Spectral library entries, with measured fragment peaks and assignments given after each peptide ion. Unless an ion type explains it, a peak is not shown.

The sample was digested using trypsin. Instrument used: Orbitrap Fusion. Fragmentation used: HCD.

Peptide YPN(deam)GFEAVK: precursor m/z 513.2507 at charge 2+
(120.0807,256) [imm. F]
(129.1022,283) [y1-H2O]
(130.0863,167) [y1-NH3]
(136.0757,855) [imm. Y]
(147.1127,341) [y1]
(233.1286,158) [a2]
(261.1242,93) [b2]
(431.7192,999) [y8^2+]
(650.3512,197) [y6]
(765.3781,527) [y7]
(862.4303,357) [y8]
Certainty: firm